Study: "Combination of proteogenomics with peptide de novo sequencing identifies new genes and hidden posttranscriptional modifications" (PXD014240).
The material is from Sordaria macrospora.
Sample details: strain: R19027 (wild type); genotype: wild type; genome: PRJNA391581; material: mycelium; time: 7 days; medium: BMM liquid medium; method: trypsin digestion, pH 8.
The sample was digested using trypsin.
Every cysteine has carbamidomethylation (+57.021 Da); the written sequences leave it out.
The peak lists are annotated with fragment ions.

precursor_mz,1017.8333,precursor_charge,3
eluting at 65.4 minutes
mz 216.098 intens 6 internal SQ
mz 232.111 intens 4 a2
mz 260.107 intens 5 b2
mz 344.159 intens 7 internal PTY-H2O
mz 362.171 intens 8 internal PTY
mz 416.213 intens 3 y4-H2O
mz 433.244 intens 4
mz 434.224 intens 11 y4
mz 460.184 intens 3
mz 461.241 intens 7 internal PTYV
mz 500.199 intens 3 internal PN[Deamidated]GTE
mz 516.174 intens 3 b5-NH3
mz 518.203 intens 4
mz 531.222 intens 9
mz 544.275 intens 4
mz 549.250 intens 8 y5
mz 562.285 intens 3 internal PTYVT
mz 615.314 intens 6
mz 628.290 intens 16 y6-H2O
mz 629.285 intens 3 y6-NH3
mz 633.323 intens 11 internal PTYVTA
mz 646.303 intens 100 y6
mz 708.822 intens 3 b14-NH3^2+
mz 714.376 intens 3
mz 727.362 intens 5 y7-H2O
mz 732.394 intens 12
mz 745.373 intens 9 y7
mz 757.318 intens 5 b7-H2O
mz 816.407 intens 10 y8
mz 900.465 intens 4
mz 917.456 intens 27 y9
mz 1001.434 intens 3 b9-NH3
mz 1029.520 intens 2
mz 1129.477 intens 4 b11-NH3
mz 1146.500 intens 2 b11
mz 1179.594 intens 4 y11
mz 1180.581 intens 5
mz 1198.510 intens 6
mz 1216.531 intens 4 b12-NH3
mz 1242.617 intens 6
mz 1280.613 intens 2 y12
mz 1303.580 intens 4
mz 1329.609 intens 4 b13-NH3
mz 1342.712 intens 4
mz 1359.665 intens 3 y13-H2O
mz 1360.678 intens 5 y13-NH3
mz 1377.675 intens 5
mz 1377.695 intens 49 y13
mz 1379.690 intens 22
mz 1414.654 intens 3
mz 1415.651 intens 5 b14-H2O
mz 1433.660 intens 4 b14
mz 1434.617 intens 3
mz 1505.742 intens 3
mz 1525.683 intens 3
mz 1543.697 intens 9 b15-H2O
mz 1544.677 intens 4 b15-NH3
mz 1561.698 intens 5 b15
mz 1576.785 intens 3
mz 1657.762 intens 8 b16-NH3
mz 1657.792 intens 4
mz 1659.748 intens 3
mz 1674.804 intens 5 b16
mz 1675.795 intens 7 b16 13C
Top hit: QMSEGLEKDGASLSQIPTYVTAVPN[Deamidated]GTEK (0.90)
Modified residues: deamidation on N25 | Chemical formula: C130H211N33O49S | Precursor mass error: +0.9 ppm | Cleavages seen: 13 of 28 | Source protein: glucokinase (SMACR_01265, A0A8S8ZXR2) | Protein positions: 232-260 | Measured neutral mass: 3050.478 Da